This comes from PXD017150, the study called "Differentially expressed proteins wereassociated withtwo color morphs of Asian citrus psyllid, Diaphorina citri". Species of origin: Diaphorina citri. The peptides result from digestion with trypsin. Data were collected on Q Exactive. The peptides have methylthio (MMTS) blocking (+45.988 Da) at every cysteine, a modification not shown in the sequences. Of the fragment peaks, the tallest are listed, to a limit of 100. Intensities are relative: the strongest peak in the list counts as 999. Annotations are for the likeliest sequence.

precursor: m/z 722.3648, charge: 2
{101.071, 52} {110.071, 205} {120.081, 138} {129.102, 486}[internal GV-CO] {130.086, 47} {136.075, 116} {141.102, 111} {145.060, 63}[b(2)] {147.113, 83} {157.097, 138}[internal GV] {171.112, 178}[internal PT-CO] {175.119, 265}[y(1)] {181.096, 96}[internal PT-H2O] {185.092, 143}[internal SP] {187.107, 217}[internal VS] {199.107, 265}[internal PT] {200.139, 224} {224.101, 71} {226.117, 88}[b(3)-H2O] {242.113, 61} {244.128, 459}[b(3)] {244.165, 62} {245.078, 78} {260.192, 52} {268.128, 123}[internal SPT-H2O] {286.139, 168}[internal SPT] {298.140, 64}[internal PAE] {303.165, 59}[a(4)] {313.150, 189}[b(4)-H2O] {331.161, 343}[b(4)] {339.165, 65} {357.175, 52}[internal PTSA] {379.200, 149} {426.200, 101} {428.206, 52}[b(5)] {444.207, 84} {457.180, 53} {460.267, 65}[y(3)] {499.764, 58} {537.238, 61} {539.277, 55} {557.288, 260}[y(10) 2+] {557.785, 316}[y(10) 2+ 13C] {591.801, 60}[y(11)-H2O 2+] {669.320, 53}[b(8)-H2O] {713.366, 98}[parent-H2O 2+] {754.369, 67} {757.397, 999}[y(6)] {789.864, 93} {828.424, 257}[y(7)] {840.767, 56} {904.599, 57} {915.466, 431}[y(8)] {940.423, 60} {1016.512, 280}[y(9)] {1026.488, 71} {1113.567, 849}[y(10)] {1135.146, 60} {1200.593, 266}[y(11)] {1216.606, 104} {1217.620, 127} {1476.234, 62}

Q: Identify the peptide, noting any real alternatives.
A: SGVSPTSAPAEWVR
Chance of being right: 99%

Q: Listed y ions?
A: y1, y3, y6, y7, y8, y9, y10 and y11.

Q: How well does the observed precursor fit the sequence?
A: The mass error is -0.2 ppm, as the calculated m/z is 722.3650.

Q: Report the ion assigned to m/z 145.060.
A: The ion b(2) gives the peak at m/z 145.060; it corresponds to the first 2 residues (SG), charge 1+.